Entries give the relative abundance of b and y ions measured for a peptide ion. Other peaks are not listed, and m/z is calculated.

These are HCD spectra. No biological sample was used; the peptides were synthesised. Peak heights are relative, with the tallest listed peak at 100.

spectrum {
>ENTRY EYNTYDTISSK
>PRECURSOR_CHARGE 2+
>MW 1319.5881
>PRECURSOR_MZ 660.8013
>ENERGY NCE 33
mz  Rel. Int.  assignment
321.177  100  y3
650.336  93  y6
813.399  83  y7
535.309  49  y5
1028.490  49  y9
914.447  48  y8
147.113  42  y1
234.145  34  y2
434.261  26  y4
293.113  24  b2
407.156  7  b3
457.727  5  y8(2+)
}

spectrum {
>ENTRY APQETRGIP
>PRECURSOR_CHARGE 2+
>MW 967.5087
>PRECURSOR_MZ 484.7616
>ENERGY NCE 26
mz  Rel. Int.  assignment
449.243  100  y8(2+)
116.071  66  y1
853.453  59  b8
427.230  38  b8(2+)
800.426  37  y7
672.367  16  y6
169.097  13  b2
740.369  9  b7
400.717  8  y7(2+)
}

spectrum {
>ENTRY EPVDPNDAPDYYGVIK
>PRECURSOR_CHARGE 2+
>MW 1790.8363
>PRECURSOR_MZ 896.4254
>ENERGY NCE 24
mz  Rel. Int.  assignment
954.493  100  y8
676.330  89  y12(2+)
1351.653  72  y12
1025.530  42  y9
1140.557  30  y10
733.844  25  y13(2+)
260.197  24  y2
416.287  20  y4
742.413  19  y6
1466.680  19  y13
147.113  18  y1
579.350  17  y5
441.198  16  b4
767.321  10  b7
1254.600  10  y11
831.904  9  y15(2+)
838.358  9  b8
326.171  7  b3
227.103  7  b2
857.440  6  y7
}

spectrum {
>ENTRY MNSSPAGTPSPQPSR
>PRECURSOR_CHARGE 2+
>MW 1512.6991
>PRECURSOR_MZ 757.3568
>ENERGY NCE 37
mz  Rel. Int.  assignment
768.400  100  y7
1094.559  96  y11
926.469  33  y9
246.091  32  b2
359.204  22  y3
584.315  21  y5
997.506  18  y10
1268.623  13  y13
869.448  11  y8
1181.591  11  y12
333.123  11  b3
175.119  9  y1
671.347  6  y6
547.783  4  y11(2+)
384.704  2  y7(2+)
487.262  1  y4
262.151  1  y2
420.155  1  b4
}

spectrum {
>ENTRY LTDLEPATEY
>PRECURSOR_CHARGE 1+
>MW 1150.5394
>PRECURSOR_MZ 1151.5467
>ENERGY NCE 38
mz  Rel. Int.  assignment
330.166  100  b3
215.139  30  b2
580.261  17  y5
182.081  12  y1
412.171  11  y3
311.124  9  y2
443.250  6  b4
483.209  3  y4
572.293  2  b5
669.345  1  b6
}

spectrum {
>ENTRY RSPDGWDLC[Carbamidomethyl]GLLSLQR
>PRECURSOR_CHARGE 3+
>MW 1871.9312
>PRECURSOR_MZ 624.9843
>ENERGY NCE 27
mz  Rel. Int.  assignment
503.294  100  y4
616.378  94  y5
786.483  81  y7
814.348  74  b7
946.514  43  y8
927.432  39  b8
629.288  29  b11(2+)
1144.484  28  b10
473.761  20  y8(2+)
416.262  20  y3
572.746  18  b10(2+)
464.220  18  b8(2+)
729.462  16  y6
1257.568  15  b11
407.678  12  b7(2+)
303.178  11  y2
544.235  11  b9(2+)
175.119  10  y1
513.242  10  b5
699.321  9  b6
685.830  9  b12(2+)
456.220  8  b4
1087.463  7  b9
350.164  7  b6(2+)
530.303  4  y9(2+)
729.346  4  b13(2+)
308.692  4  y5(2+)
1059.598  4  y9
244.140  3  b2
1174.625  3  y10
858.922  2  y15(2+)
}

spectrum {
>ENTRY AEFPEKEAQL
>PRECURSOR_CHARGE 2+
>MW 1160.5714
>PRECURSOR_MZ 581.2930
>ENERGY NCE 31
mz  Rel. Int.  assignment
201.087  100  b2
814.430  93  y7
407.719  48  y7(2+)
961.499  20  y8
588.335  16  y5
481.253  15  y8(2+)
132.102  15  y1
702.346  13  b6
717.378  12  y6
831.388  11  b7
902.425  10  b8
348.155  8  b3
1030.484  5  b9
260.160  4  y2
351.676  2  b6(2+)
416.198  2  b7(2+)
331.198  1  y3
}

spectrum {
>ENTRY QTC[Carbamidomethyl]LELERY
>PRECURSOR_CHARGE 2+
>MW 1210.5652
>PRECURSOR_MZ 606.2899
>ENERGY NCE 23
mz  Rel. Int.  assignment
709.352  100  y5
580.309  90  y4
982.466  52  y7
467.225  44  y3
822.436  42  y6
338.182  26  y2
230.114  24  b2
491.737  22  y7(2+)
515.753  15  b8(2+)
182.081  9  y1
1083.514  9  y8
390.144  7  b3
503.228  6  b4
542.261  5  y8(2+)
632.271  5  b5
411.721  2  y6(2+)
874.398  2  b7
745.355  1  b6
}

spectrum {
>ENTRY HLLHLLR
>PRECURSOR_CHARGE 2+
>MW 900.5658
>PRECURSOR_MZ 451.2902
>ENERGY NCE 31
mz  Rel. Int.  assignment
651.430  100  y5
251.150  54  b2
764.514  45  y6
538.346  28  y4
175.119  16  y1
364.234  11  b3
401.287  8  y3
269.677  7  y4(2+)
382.761  6  y6(2+)
288.203  5  y2
501.293  3  b4
614.377  3  b5
727.461  1  b6
326.219  1  y5(2+)
}